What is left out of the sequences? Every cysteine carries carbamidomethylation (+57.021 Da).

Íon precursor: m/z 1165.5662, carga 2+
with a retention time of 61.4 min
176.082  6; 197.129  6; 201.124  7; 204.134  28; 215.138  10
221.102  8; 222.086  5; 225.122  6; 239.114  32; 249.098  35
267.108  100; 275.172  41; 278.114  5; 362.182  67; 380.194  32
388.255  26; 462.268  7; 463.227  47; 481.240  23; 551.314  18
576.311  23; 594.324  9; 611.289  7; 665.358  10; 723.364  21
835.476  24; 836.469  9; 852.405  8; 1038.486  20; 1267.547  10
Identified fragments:
197.129 → LT-H2O internal
204.134 → y2
215.138 → LT internal
239.114 → a2
249.098 → b2-H2O
267.108 → b2
275.172 → y3
278.114 → NY internal
362.182 → b3-H2O
380.194 → b3
388.255 → y4
463.227 → b4-H2O
481.240 → b4
551.314 → y5
576.311 → b5-H2O
594.324 → b5
665.358 → y6
723.364 → b6
835.476 → y8
852.405 → b7
1038.486 → b9
1267.547 → b11
Best hit: HELTIEEADNDLDGLNYLAGK
Certainty: 99%
Mods: none
Chemical formula: C100H156N26O38
Precursor mass error: +4.5 ppm
Intensity explained: 91%
Bond coverage: 14 of 20
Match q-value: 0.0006
Protein match: Glucose-6-phosphate isomerase (pgi, P80860)
Precursor neutral mass: 2329.118 Da
Order not fixed by the main ion series: H1-E2, A8-D9, N10-D11, L12-D13, G14-L15, G20-K21

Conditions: The biological material was derived from Bacillus subtilis. Recorded for this sample: extract: phosphopeptide enrichment. Enzyme: trypsin. Measurements were performed with TripleTOF 5600 as the instrument.